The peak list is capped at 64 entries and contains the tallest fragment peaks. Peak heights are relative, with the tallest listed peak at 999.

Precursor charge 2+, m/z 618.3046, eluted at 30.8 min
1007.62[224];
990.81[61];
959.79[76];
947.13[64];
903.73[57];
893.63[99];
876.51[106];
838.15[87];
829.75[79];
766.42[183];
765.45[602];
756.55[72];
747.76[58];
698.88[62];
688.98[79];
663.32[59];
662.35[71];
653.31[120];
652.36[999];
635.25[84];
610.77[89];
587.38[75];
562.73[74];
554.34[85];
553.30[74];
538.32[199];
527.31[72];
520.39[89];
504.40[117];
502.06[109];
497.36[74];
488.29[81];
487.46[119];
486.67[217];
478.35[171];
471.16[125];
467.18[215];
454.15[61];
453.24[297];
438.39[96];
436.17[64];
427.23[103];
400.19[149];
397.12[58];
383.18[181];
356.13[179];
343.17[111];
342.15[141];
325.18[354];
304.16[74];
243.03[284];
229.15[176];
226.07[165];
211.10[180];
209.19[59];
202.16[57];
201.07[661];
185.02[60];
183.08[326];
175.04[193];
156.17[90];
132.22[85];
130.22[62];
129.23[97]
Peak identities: 175.04 -> y1, 304.16 -> y2, 467.18 -> y3, 538.32 -> y4, 652.36 -> y5, 765.45 -> y6, 383.18 -> y6++, 893.63 -> y7, 1007.62 -> y8, 504.40 -> y8++, 229.15 -> b2, 471.16 -> b4, 520.39 -> y4-H2O, 635.25 -> y5-NH3, 876.51 -> y7-NH3, 211.10 -> b2-H2O, 325.18 -> b3-H2O, 453.24 -> b4-H2O, 201.07 -> a2, 653.31 -> y5 iso1, 766.42 -> y6 iso1
Potential peptides:
1. EVNQINAYER: near certain
Theoretical neutral mass: 1234.5942 Da
Precursor error: +0.3 ppm
Share of listed intensity explained: 55%
Source protein: Membrane protein insertase YidC (yidC, A9W590)
Protein positions: 344-353
Observed mass: 1234.595 Da

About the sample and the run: The biological source of the sample is Methylorubrum extorquens PA1. Recorded for this sample: strain: PA1; material: bacterial cells. Proteins were proteolysed with trypsin. How were the spectra acquired? On Orbitrap Fusion, using HCD. Fragment tolerance: 0.5 m/z.